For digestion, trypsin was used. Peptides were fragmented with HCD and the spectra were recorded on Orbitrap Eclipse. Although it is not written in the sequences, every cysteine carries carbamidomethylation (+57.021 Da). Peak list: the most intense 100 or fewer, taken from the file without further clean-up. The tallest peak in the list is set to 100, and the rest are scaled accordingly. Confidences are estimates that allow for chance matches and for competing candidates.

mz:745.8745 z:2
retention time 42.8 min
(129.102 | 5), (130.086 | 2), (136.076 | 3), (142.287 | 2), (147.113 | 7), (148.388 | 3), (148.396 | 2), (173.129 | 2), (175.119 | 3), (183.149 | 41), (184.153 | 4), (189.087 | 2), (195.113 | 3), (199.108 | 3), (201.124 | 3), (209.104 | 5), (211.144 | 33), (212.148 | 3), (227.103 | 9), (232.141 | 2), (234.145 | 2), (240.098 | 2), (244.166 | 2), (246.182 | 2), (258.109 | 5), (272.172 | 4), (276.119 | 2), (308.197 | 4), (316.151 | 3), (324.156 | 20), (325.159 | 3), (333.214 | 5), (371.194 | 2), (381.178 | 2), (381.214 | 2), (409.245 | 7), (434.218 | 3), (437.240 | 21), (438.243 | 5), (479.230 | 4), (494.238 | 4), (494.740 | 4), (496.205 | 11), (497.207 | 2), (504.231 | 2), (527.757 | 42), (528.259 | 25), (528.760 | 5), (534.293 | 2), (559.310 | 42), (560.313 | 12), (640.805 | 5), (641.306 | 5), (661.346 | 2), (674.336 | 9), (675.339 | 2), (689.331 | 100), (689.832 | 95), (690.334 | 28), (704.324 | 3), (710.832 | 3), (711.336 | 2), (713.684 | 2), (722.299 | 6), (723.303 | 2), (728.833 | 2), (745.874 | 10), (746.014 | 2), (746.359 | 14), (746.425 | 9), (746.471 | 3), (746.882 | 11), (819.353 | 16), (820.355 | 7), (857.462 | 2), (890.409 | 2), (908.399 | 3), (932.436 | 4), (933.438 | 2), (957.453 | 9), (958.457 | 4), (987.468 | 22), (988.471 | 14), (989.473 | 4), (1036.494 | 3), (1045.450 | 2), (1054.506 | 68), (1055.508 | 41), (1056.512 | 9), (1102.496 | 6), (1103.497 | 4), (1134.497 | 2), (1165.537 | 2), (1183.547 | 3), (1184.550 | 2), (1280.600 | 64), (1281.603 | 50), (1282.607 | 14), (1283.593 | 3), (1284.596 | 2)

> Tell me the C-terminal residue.
Lysine, K.

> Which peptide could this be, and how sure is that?
LPPEPPADDPESVK
Confidence: 99%
Competing matches: -

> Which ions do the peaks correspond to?
y1-H2O	129.102
y1-NH3	130.086
y1	147.113
a2	183.149
a2 M+1	184.153
internal PP	195.113
internal PE-CO	199.108
b2	211.144
b2 M+1	212.148
internal PE	227.103
y2	246.182
b3	308.197
internal ESV	316.151
internal PPE	324.156
internal PPE M+1	325.159
y3	333.214
internal PPAD	381.178
a4	409.245
b4	437.240
b4 M+1	438.243
y9²⁺	479.230
internal PPADD	496.205
internal PPADD M+1	497.207
y10²⁺	527.757
y10²⁺ M+1	528.259
y10²⁺ M+2	528.760
b5	534.293
y5	559.310
y5 M+1	560.313
y12²⁺	640.805
y12²⁺ M+1	641.306
y6	674.336
y6 M+1	675.339
y13²⁺	689.331
y13²⁺ M+1	689.832
y13²⁺ M+2	690.334
precursor²⁺	745.874
b9	932.436
b9 M+1	933.438
y9	957.453
y9 M+1	958.457
y10-H2O	1036.494
y10	1054.506
y10 M+1	1055.508
y10 M+2	1056.512
y11-H2O	1165.537
y11	1183.547
y11 M+1	1184.550
y12	1280.600
y12 M+1	1281.603
y12 M+2	1282.607
Likely co-fragmented peptide: TSSLDPNDQVAMGR, charge 2, m/z 745.85; its peaks: y1 175.119, b2 189.087, y2 232.141, b3 276.119, y4 434.218, b5 504.231, y6 661.346, y9 987.468, y10 1102.496